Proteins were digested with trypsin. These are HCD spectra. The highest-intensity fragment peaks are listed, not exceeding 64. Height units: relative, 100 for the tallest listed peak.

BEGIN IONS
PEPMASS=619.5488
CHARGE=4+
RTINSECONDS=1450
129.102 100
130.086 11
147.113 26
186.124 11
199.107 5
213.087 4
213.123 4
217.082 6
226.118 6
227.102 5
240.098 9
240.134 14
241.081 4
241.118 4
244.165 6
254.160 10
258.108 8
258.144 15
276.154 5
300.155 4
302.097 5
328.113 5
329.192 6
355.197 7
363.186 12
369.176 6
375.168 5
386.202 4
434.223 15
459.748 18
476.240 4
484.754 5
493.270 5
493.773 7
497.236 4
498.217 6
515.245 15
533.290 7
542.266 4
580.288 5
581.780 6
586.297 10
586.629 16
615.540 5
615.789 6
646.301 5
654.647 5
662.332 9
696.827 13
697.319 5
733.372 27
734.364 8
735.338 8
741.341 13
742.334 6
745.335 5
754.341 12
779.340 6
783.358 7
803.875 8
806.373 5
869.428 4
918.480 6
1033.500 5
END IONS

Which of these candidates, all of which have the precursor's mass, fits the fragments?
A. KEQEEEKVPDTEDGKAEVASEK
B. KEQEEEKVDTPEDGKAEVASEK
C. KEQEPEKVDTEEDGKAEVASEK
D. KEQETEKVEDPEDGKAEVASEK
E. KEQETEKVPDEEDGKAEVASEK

C
Counting the matched b and y ions gives 16 for A, 16 for B, 24 for C, 17 for D and 18 for E.

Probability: 99%
Peak assignments:
mz,ion
129.102,y1-H2O+
130.086,y1-NH3+
147.113,y1+
186.124,int GK
199.107,int EP-CO
217.082,int DT
227.102,int EP
240.098,int EQ-H2O
240.134,b2-H2O+
241.118,b2-NH3+
258.108,int EQ
258.144,b2+
276.154,y2+
300.155,int AEV
302.097,int EDG
355.197,int PEK
363.186,y3+
369.176,b3-NH3+
386.202,b3+
434.223,y4+
459.748,y9++
476.240,b8-NH3++
484.754,b8++
497.236,b4-H2O+
498.217,b4-NH3+
515.245,b4+
533.290,y5+
542.266,b9++
581.780,y11++
646.301,y12++
662.332,y6+
696.827,y13++
697.319,y19+++
733.372,y7+
741.341,b6+
745.335,y14-H2O++
754.341,y14++
779.340,b13++
803.875,y15++
869.428,b7+
918.480,y9+
1033.500,y10+